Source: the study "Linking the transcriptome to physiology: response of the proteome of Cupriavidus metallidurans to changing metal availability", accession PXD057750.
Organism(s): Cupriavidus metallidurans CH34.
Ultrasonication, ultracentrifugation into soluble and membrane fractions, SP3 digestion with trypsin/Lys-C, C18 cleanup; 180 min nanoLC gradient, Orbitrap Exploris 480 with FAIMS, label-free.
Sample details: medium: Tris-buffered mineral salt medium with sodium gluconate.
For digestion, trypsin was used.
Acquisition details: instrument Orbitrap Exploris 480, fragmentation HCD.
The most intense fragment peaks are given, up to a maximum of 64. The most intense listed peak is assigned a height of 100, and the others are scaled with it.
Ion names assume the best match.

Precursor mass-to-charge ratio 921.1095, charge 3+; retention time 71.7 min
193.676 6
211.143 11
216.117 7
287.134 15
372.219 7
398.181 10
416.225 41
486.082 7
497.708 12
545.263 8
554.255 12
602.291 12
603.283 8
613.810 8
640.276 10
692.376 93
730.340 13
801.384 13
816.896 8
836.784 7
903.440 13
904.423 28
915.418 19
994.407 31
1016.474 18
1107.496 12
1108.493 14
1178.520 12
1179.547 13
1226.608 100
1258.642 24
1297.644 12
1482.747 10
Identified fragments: y4 = 416.225, y5 +E = 545.263, y6 +G = 602.291, y7 +Q = 730.340, y8 +A = 801.384, y9 +N = 915.418, y10 +T = 1016.474, y12 +PL = 1226.608, y12 2+ = 613.810, y13 +A = 1297.644, y15 +GQ = 1482.747, b3 +M(ox)IH = 398.181, b9 = 994.407, b9 2+ = 497.708, b10 +L = 1107.496, b10 2+ = 554.255, b11 +A = 1178.520, int. PL = 211.143, int. TGQ = 287.134, b10 iso1 = 1108.493
Candidate peptides:
1. M(ox)IHSMTGYGLATGQAPLTNAQGEPSGR 80%
2. MIHSM(ox)TGYGLATGQAPLTNAQGEPSGR 20%
From protein: Uncharacterized stress-induced protein (Rmet_0855, Q1LQ35); Location: 1-27; Taxon: Cupriavidus metallidurans